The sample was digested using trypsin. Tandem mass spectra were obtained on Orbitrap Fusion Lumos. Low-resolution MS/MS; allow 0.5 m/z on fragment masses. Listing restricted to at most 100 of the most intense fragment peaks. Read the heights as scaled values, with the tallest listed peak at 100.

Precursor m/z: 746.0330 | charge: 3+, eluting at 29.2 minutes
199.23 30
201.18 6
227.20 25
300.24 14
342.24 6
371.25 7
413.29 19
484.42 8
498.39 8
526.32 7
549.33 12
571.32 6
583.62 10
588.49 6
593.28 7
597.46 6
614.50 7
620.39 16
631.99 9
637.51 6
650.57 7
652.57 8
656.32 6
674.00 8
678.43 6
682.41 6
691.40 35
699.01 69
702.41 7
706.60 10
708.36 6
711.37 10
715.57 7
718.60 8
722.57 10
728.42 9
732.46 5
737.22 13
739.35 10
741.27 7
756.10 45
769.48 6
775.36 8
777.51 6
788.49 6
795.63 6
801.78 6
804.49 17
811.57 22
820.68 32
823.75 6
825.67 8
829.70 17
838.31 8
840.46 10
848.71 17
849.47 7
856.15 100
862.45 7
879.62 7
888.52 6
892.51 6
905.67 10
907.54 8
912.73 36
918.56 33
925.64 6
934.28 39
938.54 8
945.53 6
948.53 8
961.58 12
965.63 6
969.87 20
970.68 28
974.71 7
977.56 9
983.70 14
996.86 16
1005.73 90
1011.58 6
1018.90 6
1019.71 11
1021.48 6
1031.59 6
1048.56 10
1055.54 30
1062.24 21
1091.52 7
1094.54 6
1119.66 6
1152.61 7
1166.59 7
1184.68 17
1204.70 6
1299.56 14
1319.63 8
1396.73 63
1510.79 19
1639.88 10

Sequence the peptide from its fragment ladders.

The precursor, m/z 746.0330 with charge state 3+, has neutral mass 2235.077 Da.

The y series goes from the C-terminus, and its starting value is water plus a proton (19.018):
y 549.33: +530.31 = a gap of unknown composition
y 620.39: +71.06 = A
y 691.40: +71.01 = A
y 804.49: +113.09 = L/I
y 918.56: +114.07 = N
y 1055.54: +136.98 = H
y 1184.68: +129.14 = E
y 1299.56: +114.88 = D
y 1396.73: +97.17 = P
y 1510.79: +114.06 = N
y 1639.88: +129.09 = E
From the last y ion to the intact peptide (MH+): 596.20 = a gap of unknown composition

b series from the N-terminal end, starting value H+ (1.007):
b2 227.20: +226.19 = a gap consistent with E + P, or L/I + L/I
b 413.29: +186.09 = a gap consistent with W, or A + D, or E + G, or S + V
b 526.32: +113.03 = L/I
b 597.46: +71.14 = A
b 840.46: +243.00 = a gap consistent with D + K/Q, or E + N, or G + W, or R + S

That gives [226.19][186.09]LAENPDEHNLAA[530.31]; these steps do not settle the rest. Leu and Ile weigh the same, so both are written L.

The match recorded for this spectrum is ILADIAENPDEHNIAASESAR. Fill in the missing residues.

Gap 226.19 -> IL (226.168)
Gap 186.09 -> AD (186.064)
Gap 530.31 -> SESAR (530.245)
Whole peptide: calculated 2235.077 Da, measured 2235.077.

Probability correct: 0.99
Annotated peaks:
y5: 549.33
y6: 620.39
y7: 691.40
y8: 804.49
y9: 918.56
y10: 1055.54
y11: 1184.68
y12: 1299.56
y12^2: 650.57
y13: 1396.73
y13^2: 699.01
y14: 1510.79
y14^2: 756.10
y15: 1639.88
y15^2: 820.68
y16^2: 856.15
y17^2: 912.73
y18^2: 969.87
y19^2: 1005.73
y20^2: 1062.24
b2: 227.20
b4: 413.29
b5: 526.32
b6: 597.46
b8: 840.46
b20^2: 1031.59
y11-H2O: 1166.59
y15-H2O^2: 811.57
a2: 199.23